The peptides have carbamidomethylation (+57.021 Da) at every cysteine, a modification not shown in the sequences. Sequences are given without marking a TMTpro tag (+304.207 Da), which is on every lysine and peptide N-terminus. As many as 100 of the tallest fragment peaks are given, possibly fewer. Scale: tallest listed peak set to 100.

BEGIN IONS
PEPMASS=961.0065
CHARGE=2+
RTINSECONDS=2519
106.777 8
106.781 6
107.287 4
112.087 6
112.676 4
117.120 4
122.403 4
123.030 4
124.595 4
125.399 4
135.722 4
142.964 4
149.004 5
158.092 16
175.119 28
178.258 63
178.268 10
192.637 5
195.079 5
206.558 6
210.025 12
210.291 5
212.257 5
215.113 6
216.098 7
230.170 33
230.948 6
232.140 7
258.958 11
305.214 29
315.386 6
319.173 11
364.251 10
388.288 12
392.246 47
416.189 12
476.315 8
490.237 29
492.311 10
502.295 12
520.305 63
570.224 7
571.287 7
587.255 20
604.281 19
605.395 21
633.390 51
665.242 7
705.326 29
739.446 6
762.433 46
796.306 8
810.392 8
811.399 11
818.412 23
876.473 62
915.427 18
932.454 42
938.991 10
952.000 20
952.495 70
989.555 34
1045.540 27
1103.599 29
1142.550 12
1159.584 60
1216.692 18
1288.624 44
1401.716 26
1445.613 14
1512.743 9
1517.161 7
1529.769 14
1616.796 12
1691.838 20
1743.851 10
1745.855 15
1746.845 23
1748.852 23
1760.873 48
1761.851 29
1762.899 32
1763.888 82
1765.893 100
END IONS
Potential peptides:
#1 SQIENINLTNGNSGR (99%)
Mods: only the fixed ones
Chemical formula: C72[13C]7H134N24[15N]2O29
Calculated monoisotopic mass: 1919.9986 Da
Precursor mass error: -0.1 ppm
Explained intensity: 58%
Bond coverage: 13 of 14
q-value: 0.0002
Source protein: Leiomodin-2 (Lmod2, Q3UHZ5)
Residues: 172-186
Taxon: Mus musculus
Fragment annotation:
112.087 → imm(R-NH3)
158.092 → y1-NH3
175.119 → y1
215.113 → y2-NH3
216.098 → internal TN
232.140 → y2
305.214 → cleaved tag
319.173 → y3
364.251 → a1
392.246 → b1
416.189 → y4-NH3
490.237 → y5
492.311 → a2
502.295 → b2-H2O
520.305 → b2
571.287 → y11-H2O++
587.255 → y6-NH3
604.281 → y6
605.395 → a3
633.390 → b3
705.326 → y7
762.433 → b4
818.412 → y8
876.473 → b5
915.427 → y9-NH3
932.454 → y9
952.000 → precursor-H2O++
952.495 → precursor-NH3++
989.555 → b6
1045.540 → y10
1103.599 → b7
1142.550 → y11-NH3
1159.584 → y11
1216.692 → b8
1288.624 → y12
1401.716 → y13
1512.743 → y14-NH3
1529.769 → y14

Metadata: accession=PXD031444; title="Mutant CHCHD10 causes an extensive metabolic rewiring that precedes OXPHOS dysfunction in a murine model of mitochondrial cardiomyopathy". The sample was obtained from Mus musculus. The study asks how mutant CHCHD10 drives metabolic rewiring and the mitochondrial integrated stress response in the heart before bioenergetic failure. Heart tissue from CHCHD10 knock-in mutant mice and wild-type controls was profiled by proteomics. The sample: material: heart. The sample was digested using trypsin. MS/MS on Orbitrap Fusion Lumos, fragmentation by HCD.